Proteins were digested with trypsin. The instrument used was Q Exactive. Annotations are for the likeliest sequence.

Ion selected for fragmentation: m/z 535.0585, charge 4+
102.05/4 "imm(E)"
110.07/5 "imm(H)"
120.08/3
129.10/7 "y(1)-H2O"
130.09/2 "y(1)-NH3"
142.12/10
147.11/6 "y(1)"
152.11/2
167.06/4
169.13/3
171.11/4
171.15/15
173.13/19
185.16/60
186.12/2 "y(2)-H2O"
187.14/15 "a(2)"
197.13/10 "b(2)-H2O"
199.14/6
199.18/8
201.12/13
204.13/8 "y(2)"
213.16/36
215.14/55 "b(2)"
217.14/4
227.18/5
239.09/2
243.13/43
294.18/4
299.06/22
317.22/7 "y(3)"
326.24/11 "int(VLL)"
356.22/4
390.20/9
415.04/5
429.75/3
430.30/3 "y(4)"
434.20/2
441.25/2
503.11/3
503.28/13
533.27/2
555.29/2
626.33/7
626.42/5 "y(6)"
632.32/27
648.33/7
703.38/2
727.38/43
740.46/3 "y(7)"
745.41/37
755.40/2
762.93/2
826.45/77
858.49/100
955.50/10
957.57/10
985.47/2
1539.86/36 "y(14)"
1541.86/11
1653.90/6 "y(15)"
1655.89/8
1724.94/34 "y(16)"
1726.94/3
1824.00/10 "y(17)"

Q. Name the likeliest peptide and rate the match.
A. ITVVANPSHLEHVNPVLLGK
Reliability: high
Other candidates: nothing close

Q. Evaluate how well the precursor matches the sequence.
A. Calculation gives m/z 535.0587, hence an error of -0.3 ppm.

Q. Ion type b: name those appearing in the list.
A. b2.